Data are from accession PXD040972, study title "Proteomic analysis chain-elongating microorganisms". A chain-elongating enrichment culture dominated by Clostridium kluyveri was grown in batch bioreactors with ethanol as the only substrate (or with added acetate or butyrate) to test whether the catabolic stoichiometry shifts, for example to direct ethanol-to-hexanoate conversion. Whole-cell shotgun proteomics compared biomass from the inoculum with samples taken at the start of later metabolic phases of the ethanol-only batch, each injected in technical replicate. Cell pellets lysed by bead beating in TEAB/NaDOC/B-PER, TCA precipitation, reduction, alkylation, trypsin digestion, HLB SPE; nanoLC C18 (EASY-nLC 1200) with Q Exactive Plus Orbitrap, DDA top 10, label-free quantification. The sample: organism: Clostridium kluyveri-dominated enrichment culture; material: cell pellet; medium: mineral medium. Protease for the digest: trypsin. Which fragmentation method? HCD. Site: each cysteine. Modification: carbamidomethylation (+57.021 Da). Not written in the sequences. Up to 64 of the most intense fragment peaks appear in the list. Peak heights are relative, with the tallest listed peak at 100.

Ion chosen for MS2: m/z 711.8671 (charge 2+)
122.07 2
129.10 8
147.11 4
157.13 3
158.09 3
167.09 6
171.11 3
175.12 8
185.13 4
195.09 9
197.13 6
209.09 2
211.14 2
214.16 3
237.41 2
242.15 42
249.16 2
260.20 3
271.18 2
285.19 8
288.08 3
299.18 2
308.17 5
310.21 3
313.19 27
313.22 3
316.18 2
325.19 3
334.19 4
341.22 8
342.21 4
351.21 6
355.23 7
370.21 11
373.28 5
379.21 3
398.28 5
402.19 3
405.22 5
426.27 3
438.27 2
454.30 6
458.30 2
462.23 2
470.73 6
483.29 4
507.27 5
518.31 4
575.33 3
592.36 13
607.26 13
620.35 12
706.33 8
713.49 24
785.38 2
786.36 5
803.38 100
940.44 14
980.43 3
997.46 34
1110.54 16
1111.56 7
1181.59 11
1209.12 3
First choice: GAIALGHPVGCSGAR (very high)
Modified residues: only the fixed ones | Elemental formula: C59H99N21O18S | Precursor error: -0.1 ppm | Neutral mass: 1421.720 Da | Specificity: one end was not made by the enzyme
Marked peaks: {"157.13": "internal AI-CO", "158.09": "y1-NH3", "167.09": "internal GH-CO", "171.11": "internal LG", "175.12": "y1", "185.13": "internal AI", "195.09": "internal GH", "197.13": "internal PV", "214.16": "a3", "242.15": "b3", "285.19": "a4", "308.17": "internal LGH", "313.19": "b4", "334.19": "internal HPV", "355.23": "internal IALG", "398.28": "a5", "402.19": "y8 2+", "405.22": "internal LGHP", "426.27": "b5", "470.73": "y9 2+", "483.29": "b6", "592.36": "a7", "607.26": "y6", "620.35": "b7", "706.33": "y7", "785.38": "y8-H2O", "786.36": "y8-NH3", "803.38": "y8", "940.44": "y9", "980.43": "y10-NH3", "997.46": "y10", "1110.54": "y11", "1181.59": "y12"}